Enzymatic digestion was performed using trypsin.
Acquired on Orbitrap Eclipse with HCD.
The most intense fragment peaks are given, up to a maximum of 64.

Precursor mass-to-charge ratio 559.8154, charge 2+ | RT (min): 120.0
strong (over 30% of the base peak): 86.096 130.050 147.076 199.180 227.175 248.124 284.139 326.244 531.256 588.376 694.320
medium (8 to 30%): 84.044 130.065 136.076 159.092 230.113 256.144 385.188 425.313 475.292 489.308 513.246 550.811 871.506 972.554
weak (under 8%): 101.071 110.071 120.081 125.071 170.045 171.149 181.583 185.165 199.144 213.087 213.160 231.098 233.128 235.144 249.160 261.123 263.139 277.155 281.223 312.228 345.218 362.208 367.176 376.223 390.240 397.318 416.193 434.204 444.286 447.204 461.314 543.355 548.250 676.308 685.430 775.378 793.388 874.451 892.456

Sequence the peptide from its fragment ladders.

The precursor appears at m/z 559.8154 with charge 2+; its neutral mass is 1117.616 Da.

Take water plus a proton (19.018) as the start and read the y series from the C-terminus:
y1 147.076: +128.058 = Q
y2 248.124: +101.048 = T
y3 434.204: +186.080 = W
y4 531.256: +97.052 = P
y5 694.320: +163.064 = Y
y6 793.388: +99.068 = V
y7 892.456: +99.068 = V
How far from the last y ion to MH+? 226.17 = a gap consistent with L/I + L/I

The b-ion series, read from the N-terminus, with a start of 1.007 (one proton):
b2 227.175: +226.168 = a gap consistent with L/I + L/I
b3 326.244: +99.069 = V
b4 425.313: +99.069 = V
b5 588.376: +163.063 = Y
b6 685.430: +97.054 = P
b7 871.506: +186.076 = W
b8 972.554: +101.048 = T
MH+ minus water minus the last b ion: 128.06 = Q

The steps fix (226.168 Da)VVYPWTQ, where a mass stands for residues that they leave open.

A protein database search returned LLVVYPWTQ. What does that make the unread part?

Gap 226.168 -> LL (226.168)
Whole peptide: calculated 1117.617 Da, measured 1117.616.

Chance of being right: 0.99
Annotated peaks: 84.044 [imm(Q-NH3)], 86.096 [imm(L/I)], 101.071 [imm(Q)], 130.050 [y1-NH3], 136.076 [imm(Y)], 147.076 [y1], 159.092 [imm(W)], 171.149 [internal VV-CO], 185.165 [internal LV-CO], 199.144 [internal VV], 199.180 [a2], 213.160 [internal LV], 227.175 [b2], 230.113 [y2-H2O], 231.098 [y2-NH3], 233.128 [internal YP-CO], 235.144 [internal VY-CO], 248.124 [y2], 256.144 [internal PW-CO], 261.123 [internal YP], 263.139 [internal VY], 284.139 [internal PW], 312.228 [internal LVV], 326.244 [b3], 362.208 [internal VVY], 367.176 [internal PWT-H2O], 385.188 [internal PWT], 397.318 [a4], 416.193 [y3-H2O], 425.313 [b4], 434.204 [y3], 447.204 [internal YPW], 475.292 [internal LVVY], 513.246 [y4-H2O], 531.256 [y4], 548.250 [internal YPWT], 550.811 [parent-H2O^2], 588.376 [b5], 676.308 [y5-H2O], 685.430 [b6], 694.320 [y5], 775.378 [y6-H2O], 793.388 [y6], 871.506 [b7], 874.451 [y7-H2O], 892.456 [y7], 972.554 [b8]